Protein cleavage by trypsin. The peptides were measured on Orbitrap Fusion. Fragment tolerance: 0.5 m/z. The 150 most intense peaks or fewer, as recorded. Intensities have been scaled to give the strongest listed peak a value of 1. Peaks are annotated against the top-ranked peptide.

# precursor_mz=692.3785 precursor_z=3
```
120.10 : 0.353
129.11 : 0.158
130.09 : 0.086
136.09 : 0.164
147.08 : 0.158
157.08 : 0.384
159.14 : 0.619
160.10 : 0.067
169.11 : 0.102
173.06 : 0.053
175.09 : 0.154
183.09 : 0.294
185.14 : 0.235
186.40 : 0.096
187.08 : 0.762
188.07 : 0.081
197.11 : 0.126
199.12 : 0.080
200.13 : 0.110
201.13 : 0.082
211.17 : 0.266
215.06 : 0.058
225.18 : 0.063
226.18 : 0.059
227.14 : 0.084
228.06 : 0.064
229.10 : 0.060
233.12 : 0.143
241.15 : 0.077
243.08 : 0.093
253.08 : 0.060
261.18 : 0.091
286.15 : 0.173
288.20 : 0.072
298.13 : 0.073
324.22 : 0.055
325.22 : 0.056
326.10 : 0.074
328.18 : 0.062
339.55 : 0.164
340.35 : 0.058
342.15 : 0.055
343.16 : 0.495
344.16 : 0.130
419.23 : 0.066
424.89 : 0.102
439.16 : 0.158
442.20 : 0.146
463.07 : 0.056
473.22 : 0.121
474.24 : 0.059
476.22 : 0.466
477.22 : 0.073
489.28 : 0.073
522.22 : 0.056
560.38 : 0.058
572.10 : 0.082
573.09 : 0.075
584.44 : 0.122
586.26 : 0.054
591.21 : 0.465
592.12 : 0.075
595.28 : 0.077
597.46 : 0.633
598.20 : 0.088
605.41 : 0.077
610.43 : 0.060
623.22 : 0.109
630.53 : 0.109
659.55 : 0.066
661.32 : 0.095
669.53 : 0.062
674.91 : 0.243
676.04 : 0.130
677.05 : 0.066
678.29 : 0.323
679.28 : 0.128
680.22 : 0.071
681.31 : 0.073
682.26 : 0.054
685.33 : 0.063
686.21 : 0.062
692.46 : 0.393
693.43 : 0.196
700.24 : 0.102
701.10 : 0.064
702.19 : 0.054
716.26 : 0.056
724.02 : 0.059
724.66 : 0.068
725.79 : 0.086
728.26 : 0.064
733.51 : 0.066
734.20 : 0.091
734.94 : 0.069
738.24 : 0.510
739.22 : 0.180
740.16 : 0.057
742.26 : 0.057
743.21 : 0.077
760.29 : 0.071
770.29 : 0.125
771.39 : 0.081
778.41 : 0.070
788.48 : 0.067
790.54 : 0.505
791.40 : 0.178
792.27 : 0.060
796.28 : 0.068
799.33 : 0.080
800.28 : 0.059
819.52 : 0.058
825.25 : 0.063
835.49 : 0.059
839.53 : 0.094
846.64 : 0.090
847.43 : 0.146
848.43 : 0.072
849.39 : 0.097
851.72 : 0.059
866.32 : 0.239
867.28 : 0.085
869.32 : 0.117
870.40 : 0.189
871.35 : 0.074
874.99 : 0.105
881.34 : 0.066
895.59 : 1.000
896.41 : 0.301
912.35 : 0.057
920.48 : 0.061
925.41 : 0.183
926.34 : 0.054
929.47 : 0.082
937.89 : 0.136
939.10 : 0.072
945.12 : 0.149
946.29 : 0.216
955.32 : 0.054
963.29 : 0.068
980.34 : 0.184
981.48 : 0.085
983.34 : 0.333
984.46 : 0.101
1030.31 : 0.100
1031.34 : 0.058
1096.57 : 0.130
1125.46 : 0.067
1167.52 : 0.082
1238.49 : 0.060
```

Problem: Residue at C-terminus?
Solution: Residue: lysine (K).

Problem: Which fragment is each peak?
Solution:
| m/z | ion |
|---|---|
| 147.08 | y1 |
| 343.16 | y3 |
| 442.20 | y4 |
| 700.24 | y6 |
| 870.40 | y8 |
| 1030.31 | y9 |
| 1167.52 | y10 |
| 584.44 | y10²⁺ |
| 1238.49 | y11 |
| 734.20 | y13²⁺ |
| 790.54 | y14²⁺ |
| 847.43 | y15²⁺ |
| 895.59 | y16²⁺ |
| 597.46 | y16³⁺ |
| 945.12 | y17²⁺ |
| 630.53 | y17³⁺ |
| 187.08 | b2 |
| 286.15 | b3 |
| 129.11 | y1-H2O |
| 169.11 | b2-H2O |
| 159.14 | a2 |
| 871.35 | y8 13C |
| 1031.34 | y9 13C |

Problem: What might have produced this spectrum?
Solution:
- SVVPIIDLAHC[+57.0215]GIEEVPVK	99%

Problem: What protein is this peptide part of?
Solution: SD09582p (CG5346, Q8MZG6, Drosophila melanogaster), residues 18 to 36 (not unique: other genes encoding it, 1).

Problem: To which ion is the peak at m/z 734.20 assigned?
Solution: m/z 734.20 represents y13²⁺, namely the last 13 residues (DLAHCGIEEVPVK), charge 2+.

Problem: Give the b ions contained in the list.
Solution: b2 and b3.